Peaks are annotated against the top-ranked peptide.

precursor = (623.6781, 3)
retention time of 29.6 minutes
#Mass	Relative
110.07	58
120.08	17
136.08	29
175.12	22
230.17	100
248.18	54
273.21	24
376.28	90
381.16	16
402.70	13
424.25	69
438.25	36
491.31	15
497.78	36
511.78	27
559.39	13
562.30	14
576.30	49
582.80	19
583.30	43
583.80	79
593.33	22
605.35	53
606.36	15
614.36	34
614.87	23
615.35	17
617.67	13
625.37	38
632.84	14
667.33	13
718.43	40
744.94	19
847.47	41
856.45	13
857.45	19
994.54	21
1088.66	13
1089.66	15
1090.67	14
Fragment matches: 110.07 immonium H; 120.08 immonium F; 230.17 whole tag; 376.28 y1; 381.16 b1; 424.25 y6^2; 438.25 b3^2; 491.31 y2; 497.78 y7^2; 511.78 b4^2; 576.30 b5^2; 605.35 y4; 617.67 parent-H2O^3; 632.84 b6^2; 718.43 y5; 744.94 y9^2; 847.47 y6; 994.54 y7
Top hit: [TMT6plex]-C[Trioxidation]K[TMT6plex]HFELGGDK[TMT6plex] [fairly confident, 90%]
PTMs: a TMT 6/10/11-plex tag on the N-terminus, trioxidation on C1, a TMT 6/10/11-plex tag on K2 and a TMT 6/10/11-plex tag on K10
Error: +2.9 ppm
Neutral mass: 1868.012 Da
Residues whose order the peaks leave open: K2-H3

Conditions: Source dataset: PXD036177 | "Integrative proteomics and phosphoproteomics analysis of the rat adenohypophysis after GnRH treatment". Biological source: Rattus norvegicus. The protease used was trypsin. The instrument was Q Exactive HF, and the fragmentation method was HCD.